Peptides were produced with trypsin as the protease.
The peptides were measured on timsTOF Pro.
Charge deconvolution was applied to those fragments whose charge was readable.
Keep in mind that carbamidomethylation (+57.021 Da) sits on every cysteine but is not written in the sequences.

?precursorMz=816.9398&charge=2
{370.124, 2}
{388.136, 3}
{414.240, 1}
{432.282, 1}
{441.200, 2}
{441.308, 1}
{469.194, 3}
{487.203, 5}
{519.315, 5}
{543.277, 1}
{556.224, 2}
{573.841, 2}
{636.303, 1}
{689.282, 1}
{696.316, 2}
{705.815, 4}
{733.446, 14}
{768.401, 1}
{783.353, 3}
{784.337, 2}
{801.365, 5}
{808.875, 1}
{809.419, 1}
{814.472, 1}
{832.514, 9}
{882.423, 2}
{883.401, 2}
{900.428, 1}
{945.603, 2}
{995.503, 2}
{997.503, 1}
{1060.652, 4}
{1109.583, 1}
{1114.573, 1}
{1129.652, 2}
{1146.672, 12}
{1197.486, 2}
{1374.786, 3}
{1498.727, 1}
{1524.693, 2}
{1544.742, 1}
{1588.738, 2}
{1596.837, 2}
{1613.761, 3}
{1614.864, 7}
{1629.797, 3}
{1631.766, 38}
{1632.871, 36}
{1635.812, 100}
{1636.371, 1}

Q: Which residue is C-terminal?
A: K = lysine.

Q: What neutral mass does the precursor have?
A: 1631.865 Da, from (m/z − 1.00728) × 2.

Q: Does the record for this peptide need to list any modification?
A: Yes. On the peptide: hydroxyisobutyrylation on K9.

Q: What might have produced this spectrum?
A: EEEVSNLVK[hydroxyisobutyryl]STLAK
Confidence: very likely

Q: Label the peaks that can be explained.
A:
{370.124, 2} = b3-H2O
{388.136, 3} = b3
{414.240, 1} = n/a
{432.282, 1} = y4
{441.200, 2} = n/a
{441.308, 1} = n/a
{469.194, 3} = b4-H2O
{487.203, 5} = b4
{519.315, 5} = y5
{543.277, 1} = n/a
{556.224, 2} = b5-H2O
{573.841, 2} = y10++
{636.303, 1} = n/a
{689.282, 1} = n/a
{696.316, 2} = n/a
{705.815, 4} = n/a
{733.446, 14} = y6
{768.401, 1} = n/a
{783.353, 3} = b7-H2O
{784.337, 2} = b7-NH3
{801.365, 5} = b7
{808.875, 1} = n/a
{809.419, 1} = n/a
{814.472, 1} = n/a
{832.514, 9} = y7
{882.423, 2} = b8-H2O
{883.401, 2} = b8-NH3
{900.428, 1} = b8
{945.603, 2} = y8
{995.503, 2} = n/a
{997.503, 1} = n/a
{1060.652, 4} = n/a
{1109.583, 1} = n/a
{1114.573, 1} = b9
{1129.652, 2} = y10-NH3
{1146.672, 12} = y10
{1197.486, 2} = n/a
{1374.786, 3} = y12
{1498.727, 1} = n/a
{1524.693, 2} = n/a
{1544.742, 1} = n/a
{1588.738, 2} = n/a
{1596.837, 2} = n/a
{1613.761, 3} = n/a
{1614.864, 7} = n/a
{1629.797, 3} = n/a
{1631.766, 38} = n/a
{1632.871, 36} = p
{1635.812, 100} = n/a
{1636.371, 1} = n/a

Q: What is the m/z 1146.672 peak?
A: The ion at m/z 1146.672 is y10, corresponding to the last 10 residues (SNLVKSTLAK), charge 1+.